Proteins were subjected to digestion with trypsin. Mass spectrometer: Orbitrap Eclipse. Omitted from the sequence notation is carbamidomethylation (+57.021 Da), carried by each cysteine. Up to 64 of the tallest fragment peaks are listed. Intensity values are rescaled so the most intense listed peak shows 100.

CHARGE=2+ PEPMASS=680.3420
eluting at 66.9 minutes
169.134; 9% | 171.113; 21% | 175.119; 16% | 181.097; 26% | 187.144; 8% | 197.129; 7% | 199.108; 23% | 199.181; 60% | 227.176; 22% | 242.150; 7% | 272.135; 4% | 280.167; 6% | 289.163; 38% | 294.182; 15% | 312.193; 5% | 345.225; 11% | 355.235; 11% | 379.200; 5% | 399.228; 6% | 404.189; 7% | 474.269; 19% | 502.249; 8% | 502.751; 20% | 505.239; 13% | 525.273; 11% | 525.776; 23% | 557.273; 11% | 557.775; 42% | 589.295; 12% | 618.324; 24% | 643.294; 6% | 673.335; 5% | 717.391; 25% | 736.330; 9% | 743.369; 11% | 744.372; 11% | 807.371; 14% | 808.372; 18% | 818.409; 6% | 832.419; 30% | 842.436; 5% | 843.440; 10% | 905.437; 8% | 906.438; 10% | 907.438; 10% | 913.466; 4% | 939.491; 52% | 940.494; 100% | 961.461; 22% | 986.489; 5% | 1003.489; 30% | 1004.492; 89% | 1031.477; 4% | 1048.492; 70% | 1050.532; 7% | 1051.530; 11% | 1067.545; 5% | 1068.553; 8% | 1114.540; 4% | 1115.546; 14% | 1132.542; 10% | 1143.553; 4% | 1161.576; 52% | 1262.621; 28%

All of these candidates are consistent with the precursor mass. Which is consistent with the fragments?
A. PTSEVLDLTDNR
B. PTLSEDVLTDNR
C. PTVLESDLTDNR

Chosen: B (PTLSEDVLTDNR). Ion matches (b and y): 8 for A, 15 for B and 8 for C.

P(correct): 0.99
Peak assignments:
a2: 171.113
y1: 175.119
b2-H2O: 181.097
b2: 199.108
y2-NH3: 272.135
y2: 289.163
b3-H2O: 294.182
b3: 312.193
b4: 399.228
y3: 404.189
y4: 505.239
y5: 618.324
b6: 643.294
y6: 717.391
y7: 832.419
y8: 961.461
y9: 1048.492
y10: 1161.576
y11: 1262.621